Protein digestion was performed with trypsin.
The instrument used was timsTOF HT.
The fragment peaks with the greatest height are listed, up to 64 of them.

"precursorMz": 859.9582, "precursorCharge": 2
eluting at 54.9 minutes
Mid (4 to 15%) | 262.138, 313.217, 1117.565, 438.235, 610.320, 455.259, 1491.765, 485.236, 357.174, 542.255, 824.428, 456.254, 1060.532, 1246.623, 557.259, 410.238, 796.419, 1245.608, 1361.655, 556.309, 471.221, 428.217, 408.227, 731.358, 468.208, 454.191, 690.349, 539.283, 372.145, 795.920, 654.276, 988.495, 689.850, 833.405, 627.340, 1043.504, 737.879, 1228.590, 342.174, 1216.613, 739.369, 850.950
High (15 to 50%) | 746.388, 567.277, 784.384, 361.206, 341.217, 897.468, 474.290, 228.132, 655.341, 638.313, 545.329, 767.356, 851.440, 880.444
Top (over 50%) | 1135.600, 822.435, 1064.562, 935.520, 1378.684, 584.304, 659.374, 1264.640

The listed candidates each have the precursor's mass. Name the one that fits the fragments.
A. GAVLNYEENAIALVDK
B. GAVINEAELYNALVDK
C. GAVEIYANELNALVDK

Option B: GAVINEAELYNALVDK.

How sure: 0.99
Peak identities: {"y2": 262.138, "y3": 361.206, "y4": 474.290, "y5": 545.329, "y6": 659.374, "y7": 822.435, "y8": 935.520, "y9": 1064.562, "y10": 1135.600, "y11": 1264.640, "y12": 1378.684, "y12^2": 689.850, "y13": 1491.765, "y13^2": 746.388, "y14^2": 795.920, "b3": 228.132, "b4": 341.217, "b5": 455.259, "b6": 584.304, "b7": 655.341, "b8": 784.384, "b9": 897.468, "b10": 1060.532, "b12": 1245.608, "y11-18": 1246.623, "y12-17": 1361.655, "y13-17^2": 737.879, "b5-17": 438.235, "b6-17": 567.277, "b7-17": 638.313, "b8-17": 767.356, "b9-17": 880.444, "b10-17": 1043.504, "b12-17": 1228.590, "a6": 556.309, "p-18^2": 850.950, "p-17^2": 851.440, "internal INE": 357.174, "internal INEA": 428.217, "y12^2 13C": 690.349, "y14^2 13C": 796.419}